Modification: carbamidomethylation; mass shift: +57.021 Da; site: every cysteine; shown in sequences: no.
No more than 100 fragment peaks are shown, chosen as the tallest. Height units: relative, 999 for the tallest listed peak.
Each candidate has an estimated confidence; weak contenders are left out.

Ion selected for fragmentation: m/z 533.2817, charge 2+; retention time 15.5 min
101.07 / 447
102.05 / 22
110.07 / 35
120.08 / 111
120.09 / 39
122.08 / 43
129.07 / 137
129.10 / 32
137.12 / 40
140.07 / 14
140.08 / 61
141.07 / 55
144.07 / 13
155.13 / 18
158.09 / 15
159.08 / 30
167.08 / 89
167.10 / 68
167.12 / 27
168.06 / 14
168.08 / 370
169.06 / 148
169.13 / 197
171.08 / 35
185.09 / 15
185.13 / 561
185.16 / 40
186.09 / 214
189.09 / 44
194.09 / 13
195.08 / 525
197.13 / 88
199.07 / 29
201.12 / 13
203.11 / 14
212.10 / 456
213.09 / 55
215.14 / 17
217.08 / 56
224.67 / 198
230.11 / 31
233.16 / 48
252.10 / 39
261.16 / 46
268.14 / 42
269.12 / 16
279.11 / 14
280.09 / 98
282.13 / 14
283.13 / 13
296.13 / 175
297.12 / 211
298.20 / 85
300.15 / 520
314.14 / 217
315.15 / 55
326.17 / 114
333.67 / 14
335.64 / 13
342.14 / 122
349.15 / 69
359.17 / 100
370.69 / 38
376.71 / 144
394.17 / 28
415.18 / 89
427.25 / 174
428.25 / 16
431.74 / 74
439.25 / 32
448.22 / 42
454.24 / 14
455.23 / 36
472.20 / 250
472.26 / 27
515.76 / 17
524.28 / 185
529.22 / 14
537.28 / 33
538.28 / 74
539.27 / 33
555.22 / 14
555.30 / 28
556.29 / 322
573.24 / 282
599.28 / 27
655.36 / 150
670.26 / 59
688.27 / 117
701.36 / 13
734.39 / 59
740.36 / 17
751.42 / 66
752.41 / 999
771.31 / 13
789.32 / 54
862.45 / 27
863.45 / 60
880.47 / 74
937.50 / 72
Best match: QGQPVEIER(+10.01)
Estimated probability: 99%
PTMs: a heavy SILAC label on R9
Formula: C38[13C]6H74N10[15N]4O16
Precursor mass error: -0.1 ppm
Bond coverage: 7 of 8
Order taken from the database: I7-E8
Fragment ions:
ion	m/z
y1	185.13
y3	427.25
y4	556.29
y5	655.36
y6	752.41
y6(2+)	376.71
y7	880.47
y8	937.50
b2	186.09
b3	314.14
y1-18	167.12
y4-17	539.27
y7-17	863.45
y7-18(2+)	431.74
b2-18	168.08
b2-17	169.06
b3-18	296.13
b3-17	297.12
b4-17	394.17
a1	101.07
a2	158.09
parent-18(2+)	524.28
internal-PV-28	169.13
internal-PV	197.13
internal-PVE	326.17
internal-PVEI	439.25
imm E	102.05

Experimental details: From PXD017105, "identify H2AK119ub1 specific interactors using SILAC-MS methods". The analysed material came from Homo sapiens. Experimental condition: strain: HEK293T; material: nuclear extract pull-down; extract: mononucleosome pull-down, in-gel digest; bait: H2AK119ub1 mononucleosome and unmodified H2A mononucleosome mixed. Protease used: trypsin. Spectra were recorded on Q Exactive using HCD fragmentation.